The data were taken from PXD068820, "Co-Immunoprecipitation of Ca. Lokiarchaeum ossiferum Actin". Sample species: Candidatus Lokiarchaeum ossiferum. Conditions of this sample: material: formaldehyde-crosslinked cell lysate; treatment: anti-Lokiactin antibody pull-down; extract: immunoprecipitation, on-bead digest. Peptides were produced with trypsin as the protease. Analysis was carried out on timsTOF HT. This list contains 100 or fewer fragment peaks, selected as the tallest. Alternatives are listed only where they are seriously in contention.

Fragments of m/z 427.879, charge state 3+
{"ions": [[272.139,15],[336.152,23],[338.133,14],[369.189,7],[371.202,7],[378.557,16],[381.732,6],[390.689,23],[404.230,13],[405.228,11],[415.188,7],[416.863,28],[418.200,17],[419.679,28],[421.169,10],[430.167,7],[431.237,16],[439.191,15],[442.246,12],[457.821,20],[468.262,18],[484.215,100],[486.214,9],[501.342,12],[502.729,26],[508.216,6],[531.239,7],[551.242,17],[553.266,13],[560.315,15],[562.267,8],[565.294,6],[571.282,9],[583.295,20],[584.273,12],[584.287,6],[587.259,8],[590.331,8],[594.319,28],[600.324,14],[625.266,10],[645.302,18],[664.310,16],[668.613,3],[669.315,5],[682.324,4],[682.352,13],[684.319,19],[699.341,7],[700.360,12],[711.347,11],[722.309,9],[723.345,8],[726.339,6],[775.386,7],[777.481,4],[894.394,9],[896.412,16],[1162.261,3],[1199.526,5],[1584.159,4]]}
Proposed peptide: DRPDVQEAHSK (0.99)
PTMs: none; Formula: C52H84N18O20; Theoretical neutral mass: 1280.6109 Da; Matched intensity: 28%; Backbone bonds with an ion: 7 of 10; Protein match: Uncharacterized protein (NEF87_003727, A0ABY6HX77); Organism: Candidatus Lokiarchaeum; Order not fixed by the main ion series: D1-R2, H9-K11
Peak labels:
272.139 → b2
369.189 → b3
371.202 → y3
442.246 → y4
484.215 → b4
553.266 → y5-H2O
571.282 → y5
583.295 → b5
682.324 → y6-NH3
699.341 → y6
711.347 → b6
894.394 → b8-NH3
896.412 → y8-NH3